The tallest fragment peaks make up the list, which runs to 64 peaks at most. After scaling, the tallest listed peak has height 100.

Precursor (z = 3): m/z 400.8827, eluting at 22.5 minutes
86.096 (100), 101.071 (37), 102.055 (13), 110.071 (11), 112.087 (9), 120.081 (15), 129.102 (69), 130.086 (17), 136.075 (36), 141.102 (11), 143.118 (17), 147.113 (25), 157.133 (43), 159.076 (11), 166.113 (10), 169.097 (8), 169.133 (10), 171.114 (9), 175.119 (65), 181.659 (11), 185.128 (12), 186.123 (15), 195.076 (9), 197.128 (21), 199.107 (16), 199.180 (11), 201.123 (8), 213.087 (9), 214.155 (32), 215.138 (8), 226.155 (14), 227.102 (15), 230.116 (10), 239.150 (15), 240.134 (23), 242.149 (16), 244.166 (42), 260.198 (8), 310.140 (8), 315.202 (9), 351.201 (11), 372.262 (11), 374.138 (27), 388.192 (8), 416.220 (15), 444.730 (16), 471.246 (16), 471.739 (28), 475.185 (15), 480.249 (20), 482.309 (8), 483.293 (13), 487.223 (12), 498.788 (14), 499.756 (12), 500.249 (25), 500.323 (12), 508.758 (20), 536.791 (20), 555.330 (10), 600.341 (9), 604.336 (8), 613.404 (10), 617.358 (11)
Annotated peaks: 175.119 = y1+ +R | 166.113 = y2++ +R | 416.220 = y6++ | 480.249 = y7++ +Q | 536.791 = y8++ +L | 242.149 = b2+ +(+57.02)-AL | 483.293 = b4+ +QL | 471.246 = y7-H2O++ | 471.739 = y7-NH3++ | 101.071 = a1+ | 214.155 = a2+ | 86.096 = imm. L/I | 102.055 = imm. E | 112.087 = imm. R-NH3
ID: (+57.02)-ALQLEEERR
Conf.: favoured
Measured neutral mass: 1199.626 Da

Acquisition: Organism: Mus musculus. Experimental condition: material: keratinocytes; genotype: Cre-inducible TurboID-MAP3K1 transgenic. The digesting enzyme was trypsin. Mass spectrometer Orbitrap Eclipse, fragmentation HCD.